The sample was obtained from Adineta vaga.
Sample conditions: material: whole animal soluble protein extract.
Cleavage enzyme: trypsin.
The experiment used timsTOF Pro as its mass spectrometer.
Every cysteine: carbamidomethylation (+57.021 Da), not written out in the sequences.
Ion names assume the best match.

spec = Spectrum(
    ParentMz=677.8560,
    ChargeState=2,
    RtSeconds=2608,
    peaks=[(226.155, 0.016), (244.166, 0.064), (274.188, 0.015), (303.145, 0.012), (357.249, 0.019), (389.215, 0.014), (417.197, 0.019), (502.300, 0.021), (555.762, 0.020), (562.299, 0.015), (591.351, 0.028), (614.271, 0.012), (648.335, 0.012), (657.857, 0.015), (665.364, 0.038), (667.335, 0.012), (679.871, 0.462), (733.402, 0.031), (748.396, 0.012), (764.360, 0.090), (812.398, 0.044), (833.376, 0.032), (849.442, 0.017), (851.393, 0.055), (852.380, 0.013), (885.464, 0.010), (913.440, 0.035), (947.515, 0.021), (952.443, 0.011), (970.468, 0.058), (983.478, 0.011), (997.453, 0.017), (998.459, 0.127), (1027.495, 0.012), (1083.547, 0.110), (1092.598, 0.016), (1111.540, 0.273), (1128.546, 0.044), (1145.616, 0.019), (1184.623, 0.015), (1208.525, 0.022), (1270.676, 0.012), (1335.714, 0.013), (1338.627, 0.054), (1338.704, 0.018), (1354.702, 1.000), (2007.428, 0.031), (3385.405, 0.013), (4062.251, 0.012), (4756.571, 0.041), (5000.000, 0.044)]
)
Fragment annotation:
- 226.16: y2-H2O
- 244.17: y2
- 303.15: b2-NH3
- 357.25: y3
- 417.20: b7-H2O++
- 562.30: b4
- 591.35: y5
- 764.36: b6
- 833.38: b7-H2O
- 851.39: b7
- 970.47: a8
- 998.46: b8
- 1083.55: a9
- 1111.54: b9
- 1354.70: precursor
Assignment: YRIESDSFLPK (very high, 99%)
PTMs: none; Explained intensity: 61%; Bond coverage: 5 of 10; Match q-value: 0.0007; Observed mass: 1353.697 Da; Residues the ladder does not order: Y1-E4, S5-D6, P10-K11